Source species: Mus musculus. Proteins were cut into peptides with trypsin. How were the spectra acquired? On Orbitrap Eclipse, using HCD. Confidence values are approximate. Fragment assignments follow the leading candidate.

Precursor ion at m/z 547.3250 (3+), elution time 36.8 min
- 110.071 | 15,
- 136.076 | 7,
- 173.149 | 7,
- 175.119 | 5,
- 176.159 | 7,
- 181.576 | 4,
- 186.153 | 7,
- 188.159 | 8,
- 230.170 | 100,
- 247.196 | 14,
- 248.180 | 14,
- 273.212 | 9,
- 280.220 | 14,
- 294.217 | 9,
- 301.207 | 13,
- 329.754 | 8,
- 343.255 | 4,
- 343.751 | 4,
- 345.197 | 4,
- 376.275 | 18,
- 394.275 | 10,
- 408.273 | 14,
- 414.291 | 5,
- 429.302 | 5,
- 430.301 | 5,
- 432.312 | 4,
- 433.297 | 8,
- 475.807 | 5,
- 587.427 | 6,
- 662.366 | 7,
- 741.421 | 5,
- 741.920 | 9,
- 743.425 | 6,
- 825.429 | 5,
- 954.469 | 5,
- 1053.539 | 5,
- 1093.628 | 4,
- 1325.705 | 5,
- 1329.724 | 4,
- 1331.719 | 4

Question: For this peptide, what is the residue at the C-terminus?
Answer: K, lysine.

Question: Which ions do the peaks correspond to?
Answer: 136.08: imm. Y, 230.17: cleaved tag, 294.22: b1++, 343.75: b2++, 376.28: y1+, 408.27: b3++, 433.30: y2+, 587.43: b1+, 662.37: y4+, 825.43: y5+, 954.47: y6+, 1053.54: y7+, 1093.63: b5+

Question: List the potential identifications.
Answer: (+229.16)-K(+229.16)VEYDNGK(+229.16)
Confidence: high, 99%

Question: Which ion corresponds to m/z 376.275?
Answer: m/z 376.275, ion y1+, the last residue (K), charge 1+.